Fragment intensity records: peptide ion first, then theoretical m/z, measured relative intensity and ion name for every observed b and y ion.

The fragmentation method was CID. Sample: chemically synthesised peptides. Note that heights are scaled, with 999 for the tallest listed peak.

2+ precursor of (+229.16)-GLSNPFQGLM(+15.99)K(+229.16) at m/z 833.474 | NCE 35
'287.192','90' [b1] '376.276','230' [y1] '400.276','220' [b2] '487.308','230' [b3] '523.311','90' [y2] '533.302','20' [y7 2+] '601.351','999' [b4] '636.395','40' [y3]
'690.381','10' [y10 2+] '693.417','260' [y4] '698.403','70' [b5] '821.475','30' [y5] '845.472','190' [b6] '968.544','50' [y6] '973.530','519' [b7] '1030.552','180' [b8]
'1065.596','649' [y7] '1143.636','340' [b9] '1179.639','140' [y8] '1266.671','170' [y9] '1290.671','120' [b10] '1379.755','30' [y10]

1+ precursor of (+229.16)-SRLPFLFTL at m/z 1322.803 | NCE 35
'473.303','340' [b2] '586.387','210' [b3] '683.440','10' [b4] '737.423','110' [y6] '830.509','140' [b5] '850.507','110' [y7] '943.593','130' [b6] '1006.608','180' [y8]
'1090.661','310' [b7] '1191.709','999' [b8]

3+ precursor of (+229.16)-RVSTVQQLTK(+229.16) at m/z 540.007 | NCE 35
'337.213','45' [b4 2+] '376.276','363' [y1] '386.271','91' [b1] '423.766','91' [y5 2+] '450.777','409' [b6 2+] '473.300','91' [y6 2+] '477.323','863' [y2] '514.806','999' [b7 2+]
'523.824','91' [y7 2+] '571.348','409' [b8 2+] '572.372','91' [b3] '590.407','363' [y3] '616.874','136' [y9 2+] '621.872','136' [b9 2+] '673.419','45' [b4] '718.466','182' [y4]
'772.488','136' [b5] '900.546','91' [b6]

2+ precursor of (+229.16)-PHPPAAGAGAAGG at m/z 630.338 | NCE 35
'332.156','20' [y5] '400.734','40' [b6 2+] '403.194','20' [y6] '429.245','70' [b7 2+] '460.215','30' [y7] '464.282','350' [b2] '464.764','130' [b8 2+] '493.274','679' [b9 2+]
'528.793','999' [b10 2+] '531.252','50' [y8] '561.335','60' [b3] '564.312','749' [b11 2+] '592.822','430' [b12 2+] '602.289','90' [y9] '699.342','20' [y10] '729.424','90' [b5]
'796.395','260' [y11] '800.462','100' [b6] '857.483','90' [b7] '928.520','60' [b8] '933.454','20' [y12] '985.542','20' [b9] '1056.579','10' [b10]

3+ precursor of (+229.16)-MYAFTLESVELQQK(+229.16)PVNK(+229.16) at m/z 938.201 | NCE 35
'361.211','110' [b1] '376.276','110' [y1] '490.319','130' [y2] '522.352','100' [y5 2+] '524.274','160' [b2] '589.387','30' [y3] '595.311','200' [b3] '650.411','130' [y7 2+]
'686.440','909' [y4] '706.953','200' [y8 2+] '742.380','180' [b4] '771.474','150' [y9 2+] '843.427','200' [b5] '864.525','260' [y11 2+] '956.511','110' [b6] '985.588','140' [y13 2+]
'1036.112','140' [y14 2+] '1043.698','220' [y5] '1064.082','999' [b14 2+] '1085.554','230' [b7] '1109.646','240' [y15 2+] '1112.608','10' [b15 2+] '1145.165','110' [y16 2+] '1162.142','110' [b16 2+]
'1171.756','120' [y6] '1172.586','150' [b8] '1219.164','80' [b17 2+] '1226.696','330' [y17 2+] '1271.654','40' [b9] '1299.815','70' [y7] '1400.697','190' [b10] '1412.899','50' [y8]
'1513.781','70' [b11] '1541.942','40' [y9] '1641.010','10' [y10] '1641.840','40' [b12] '1728.042','10' [y11] '1769.898','40' [b13] '1970.169','10' [y13]

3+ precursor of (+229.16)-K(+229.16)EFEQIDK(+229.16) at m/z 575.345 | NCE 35
'188.642','27' [y1 2+] '294.218','40' [b1 2+] '358.739','400' [b2 2+] '376.276','599' [y1] '432.273','226' [b3 2+] '491.303','346' [y2] '496.794','866' [b4 2+] '560.824','893' [b5 2+]
'569.303','107' [y7 2+] '587.428','27' [b1] '604.387','253' [y3] '617.366','186' [b6 2+] '674.879','999' [b7 2+] '716.471','67' [b2] '732.445','186' [y4] '861.488','80' [y5]
'863.539','40' [b3] '992.582','80' [b4] '1008.556','93' [y6] '1120.640','40' [b5] '1137.599','27' [y7] '1233.724','13' [b6] '1348.751','13' [b7]

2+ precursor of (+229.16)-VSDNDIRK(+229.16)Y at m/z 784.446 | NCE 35
'329.239','60' [b1] '404.766','120' [y4 2+] '416.271','30' [b2] '515.280','20' [b7 2+] '519.301','170' [y6 2+] '531.298','370' [b3] '539.339','80' [y2] '576.814','20' [y7 2+]
'620.330','40' [y8 2+] '645.341','80' [b4] '693.909','589' [b8 2+] '695.440','50' [y3] '760.367','929' [b5] '808.524','999' [y4] '873.452','20' [b6] '923.551','30' [y5]
'1029.553','50' [b7] '1037.594','260' [y6] '1152.621','20' [y7] '1239.653','110' [y8]

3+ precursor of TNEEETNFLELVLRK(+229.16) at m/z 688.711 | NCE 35
'216.098','60' [b2] '266.692','20' [y2 2+] '323.234','30' [y3 2+] '345.140','70' [b3] '372.768','80' [y4 2+] '376.276','80' [y1] '429.310','150' [y5 2+] '474.183','90' [b4]
'493.832','120' [y6 2+] '532.377','10' [y2] '550.374','190' [y7 2+] '603.226','90' [b5] '623.908','200' [y8 2+] '645.461','60' [y3] '680.929','170' [y9 2+] '704.273','30' [b6]
'731.453','739' [y10 2+] '795.974','869' [y11 2+] '818.316','10' [b7] '844.928','30' [b14 2+] '857.613','10' [y5] '860.496','799' [y12 2+] '925.017','999' [y13 2+] '965.385','20' [b8]
'982.039','20' [y14 2+] '1207.511','10' [b10]

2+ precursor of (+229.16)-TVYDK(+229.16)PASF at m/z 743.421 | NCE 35
'331.218','100' [b1] '421.208','30' [y4] '430.286','120' [b2] '533.321','210' [b5 2+] '578.316','30' [y8 2+] '581.847','30' [b6 2+] '593.350','70' [b3] '617.366','140' [b7 2+]
'660.882','160' [b8 2+] '708.377','999' [b4] '778.466','839' [y5] '893.493','80' [y6] '1056.556','150' [y7] '1065.635','60' [b5] '1155.625','80' [y8]

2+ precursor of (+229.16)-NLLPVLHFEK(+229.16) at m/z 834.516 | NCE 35
'344.213','300' [b1] '376.276','130' [y1] '457.297','430' [b2] '505.318','100' [y2] '508.826','10' [b7 2+] '549.829','40' [y7 2+] '570.381','639' [b3] '582.361','10' [b8 2+]
'606.371','20' [y8 2+] '646.882','20' [b9 2+] '652.387','170' [y3] '662.913','20' [y9 2+] '667.434','40' [b4] '766.502','140' [b5] '789.446','300' [y4] '879.586','130' [b6]
'902.530','150' [y5] '1001.598','30' [y6] '1016.645','70' [b7] '1098.651','999' [y7] '1163.714','40' [b8] '1211.735','120' [y8] '1292.756','60' [b9] '1324.819','90' [y9]

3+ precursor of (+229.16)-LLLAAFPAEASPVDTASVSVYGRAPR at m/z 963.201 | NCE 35
'343.254','220' [b1] '453.251','20' [y8 2+] '456.338','330' [b2] '502.785','30' [y9 2+] '546.301','30' [y10 2+] '556.331','10' [y5] '569.422','350' [b3] '581.820','20' [y11 2+]
'632.344','799' [y12 2+] '640.460','380' [b4] '689.857','50' [y13 2+] '711.497','559' [b5] '719.395','30' [y6] '739.392','20' [y14 2+] '787.918','140' [y15 2+] '818.463','30' [y7]
'831.434','110' [y16 2+] '858.565','699' [b6] '866.952','340' [y17 2+] '905.495','60' [y8] '931.474','310' [y18 2+] '1004.564','20' [y9] '1015.519','779' [y20 2+] '1026.655','40' [b8]
'1089.053','430' [y21 2+] '1091.596','40' [y10] '1124.572','609' [y22 2+] '1155.698','120' [b9] '1160.090','999' [y23 2+] '1162.633','30' [y11] '1216.632','759' [y24 2+] '1226.735','120' [b10]
'1263.680','260' [y12] '1273.174','819' [y25 2+] '1308.715','90' [b24 2+] '1313.767','110' [b11] '1357.242','130' [b25 2+] '1378.707','20' [y13] '1509.888','20' [b13] '1574.828','20' [y15]
'1624.915','210' [b14]

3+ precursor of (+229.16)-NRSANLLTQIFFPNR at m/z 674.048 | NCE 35
'294.177','20' [b3 2+] '329.695','20' [b4 2+] '344.213','30' [b1] '386.215','190' [y3] '443.259','170' [b6 2+] '500.314','270' [b2] '533.283','130' [y4] '550.325','190' [b8 2+]
'568.317','30' [y9 2+] '587.346','30' [b3] '614.354','999' [b9 2+] '624.859','70' [y10 2+] '658.383','290' [b4] '670.896','10' [b10 2+] '680.352','300' [y5] '681.880','90' [y11 2+]
'717.399','40' [y12 2+] '744.430','310' [b11 2+] '772.426','30' [b5] '793.436','210' [y6] '817.964','260' [b12 2+] '838.965','40' [y14 2+] '866.491','10' [b13 2+] '885.510','80' [b6]
'921.494','100' [y7] '923.512','120' [b14 2+] '998.594','70' [b7] '1022.542','150' [y8] '1099.642','30' [b8] '1135.626','50' [y9] '1227.701','40' [b9] '1487.853','10' [b11]

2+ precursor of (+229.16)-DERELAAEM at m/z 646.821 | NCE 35
'279.101','10' [y2] '345.197','290' [b1] '380.195','80' [b4 2+] '436.737','110' [b5 2+] '472.256','200' [b6 2+] '474.240','80' [b2] '507.775','310' [b7 2+] '534.259','10' [y5]
'572.296','999' [b8 2+] '630.341','50' [b3] '759.383','20' [b4] '819.403','100' [y7] '872.468','20' [b5] '943.505','40' [b6] '948.445','350' [y8] '1014.542','70' [b7]
'1143.584','40' [b8]